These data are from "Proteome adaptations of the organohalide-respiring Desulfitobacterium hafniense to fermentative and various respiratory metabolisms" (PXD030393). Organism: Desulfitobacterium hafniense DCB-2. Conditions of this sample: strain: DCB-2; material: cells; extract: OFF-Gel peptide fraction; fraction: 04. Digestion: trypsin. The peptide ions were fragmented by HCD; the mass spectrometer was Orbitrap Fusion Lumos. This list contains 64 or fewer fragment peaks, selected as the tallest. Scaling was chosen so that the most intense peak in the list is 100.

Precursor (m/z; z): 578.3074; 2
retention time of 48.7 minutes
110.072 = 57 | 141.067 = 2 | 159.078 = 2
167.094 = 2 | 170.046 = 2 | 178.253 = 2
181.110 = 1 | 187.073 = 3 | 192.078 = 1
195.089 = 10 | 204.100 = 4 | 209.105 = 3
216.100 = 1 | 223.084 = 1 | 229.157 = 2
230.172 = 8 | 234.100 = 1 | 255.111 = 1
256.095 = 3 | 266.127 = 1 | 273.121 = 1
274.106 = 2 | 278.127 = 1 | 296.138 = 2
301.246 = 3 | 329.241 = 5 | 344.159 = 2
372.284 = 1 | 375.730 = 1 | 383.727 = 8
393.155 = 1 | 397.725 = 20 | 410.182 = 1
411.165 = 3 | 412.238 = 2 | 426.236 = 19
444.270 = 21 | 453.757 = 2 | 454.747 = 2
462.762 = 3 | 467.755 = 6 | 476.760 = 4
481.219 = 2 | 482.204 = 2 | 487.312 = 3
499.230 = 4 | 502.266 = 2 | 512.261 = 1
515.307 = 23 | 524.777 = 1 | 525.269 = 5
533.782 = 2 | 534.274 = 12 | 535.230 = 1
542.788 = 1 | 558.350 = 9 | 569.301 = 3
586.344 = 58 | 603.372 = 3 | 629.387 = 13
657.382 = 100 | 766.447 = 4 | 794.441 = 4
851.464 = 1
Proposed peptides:
1. [TMT6plex]-VDAAAHGTNA	0.99
Calculated monoisotopic mass: 1154.5883 Da
Precursor error: +10.3 ppm
Matched intensity: 88%
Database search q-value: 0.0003
Protein match: Uncharacterized protein (Dhaf_3720, B8FRH6)
Location: 41-50
Protein's organism: Desulfitobacterium hafniense
Peptide ends: one end was not made by the enzyme
Order taken from the database: none
Explained peaks:
110.072 = 57 [imm(H)] | 141.067 = 2 [internal GT-H2O] | 159.078 = 2 [internal GT]
167.094 = 2 [internal HG-CO] | 170.046 = 2 [?] | 178.253 = 2 [?]
181.110 = 1 [internal AH-CO] | 187.073 = 3 [y2-NH3] | 192.078 = 1 [?]
195.089 = 10 [internal HG] | 204.100 = 4 [y2] | 209.105 = 3 [internal AH]
216.100 = 1 [internal TN] | 223.084 = 1 [?] | 229.157 = 2 [?]
230.172 = 8 [intact tag] | 234.100 = 1 [?] | 255.111 = 1 [internal GTN-H2O]
256.095 = 3 [?] | 266.127 = 1 [internal AHG] | 273.121 = 1 [internal GTN]
274.106 = 2 [?] | 278.127 = 1 [internal HGT-H2O] | 296.138 = 2 [internal HGT]
301.246 = 3 [a1] | 329.241 = 5 [b1] | 344.159 = 2 [y4-H2O]
372.284 = 1 [?] | 375.730 = 1 [?] | 383.727 = 8 [?]
393.155 = 1 [?] | 397.725 = 20 [b6²⁺] | 410.182 = 1 [internal HGTN]
411.165 = 3 [?] | 412.238 = 2 [?] | 426.236 = 19 [b7²⁺]
444.270 = 21 [b2] | 453.757 = 2 [?] | 454.747 = 2 [?]
462.762 = 3 [?] | 467.755 = 6 [b8-H2O²⁺] | 476.760 = 4 [b8²⁺]
481.219 = 2 [y5-H2O] | 482.204 = 2 [y5-NH3] | 487.312 = 3 [a3]
499.230 = 4 [y5] | 502.266 = 2 [?] | 512.261 = 1 [?]
515.307 = 23 [b3] | 524.777 = 1 [b9-H2O²⁺] | 525.269 = 5 [b9-NH3²⁺]
533.782 = 2 [b9²⁺] | 534.274 = 12 [?] | 535.230 = 1 [?]
542.788 = 1 [?] | 558.350 = 9 [a4] | 569.301 = 3 [p-H2O²⁺]
586.344 = 58 [b4] | 603.372 = 3 [?] | 629.387 = 13 [a5]
657.382 = 100 [b5] | 766.447 = 4 [a6] | 794.441 = 4 [b6]
851.464 = 1 [b7]